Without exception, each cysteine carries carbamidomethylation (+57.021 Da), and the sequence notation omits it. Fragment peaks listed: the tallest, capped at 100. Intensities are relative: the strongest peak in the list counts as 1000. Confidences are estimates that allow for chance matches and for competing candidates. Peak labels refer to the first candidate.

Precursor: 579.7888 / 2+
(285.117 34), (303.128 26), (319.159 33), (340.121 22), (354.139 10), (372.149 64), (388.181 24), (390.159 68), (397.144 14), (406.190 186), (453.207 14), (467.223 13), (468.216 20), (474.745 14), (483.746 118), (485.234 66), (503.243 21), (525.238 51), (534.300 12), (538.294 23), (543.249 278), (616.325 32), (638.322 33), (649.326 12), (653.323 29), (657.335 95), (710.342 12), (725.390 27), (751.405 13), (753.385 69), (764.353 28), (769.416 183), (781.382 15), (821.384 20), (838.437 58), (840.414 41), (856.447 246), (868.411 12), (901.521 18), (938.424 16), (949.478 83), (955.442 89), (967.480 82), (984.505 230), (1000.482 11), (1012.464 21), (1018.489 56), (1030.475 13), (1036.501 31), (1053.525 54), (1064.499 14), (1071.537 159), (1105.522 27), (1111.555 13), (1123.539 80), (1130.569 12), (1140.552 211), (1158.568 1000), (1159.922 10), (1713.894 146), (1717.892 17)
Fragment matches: {"319.16": "y(3)", "406.19": "y(4)", "543.25": "y(5)", "769.42": "y(7)", "856.45": "y(8)", "984.51": "y(9)", "1071.54": "y(10)", "303.13": "b(3)", "390.16": "b(4)", "503.24": "b(5)", "616.33": "b(6)", "753.39": "b(7)", "840.41": "b(8)", "955.44": "b(9)", "1012.46": "b(10)", "388.18": "y(4)-H2O", "525.24": "y(5)-H2O", "638.32": "y(6)-H2O", "751.41": "y(7)-H2O", "838.44": "y(8)-H2O", "967.48": "y(9)-NH3", "483.75": "y(9)-H2O++", "1053.53": "y(10)-H2O", "285.12": "b(3)-H2O", "372.15": "b(4)-H2O", "485.23": "b(5)-H2O", "938.42": "b(9)-NH3", "725.39": "a(7)", "1158.57": "prec", "340.12": "internal-HSD", "397.14": "internal-HSDG", "453.21": "internal-IHSD"}
Peptide: SSQSLIHSDGK
Probability correct: 99%
Molecular formula: C47H79N15O19 | Precursor error: -4.0 ppm | Bond coverage: 10 of 10 | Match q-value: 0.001 | Neutral mass: 1157.563 Da | Order not shown by the fragments: none

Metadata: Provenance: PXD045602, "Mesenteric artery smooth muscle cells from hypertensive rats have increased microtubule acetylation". Sample species: Rattus norvegicus. Recorded for this sample: material: mesenteric artery; extract: anti-acetylated tubulin immunoprecipitation, trypsin and Glu-C digest. Cleavage enzyme: trypsin. Note that the instrument was timsTOF Pro. Fragments with a clear isotope pattern were recalculated as singly charged ions.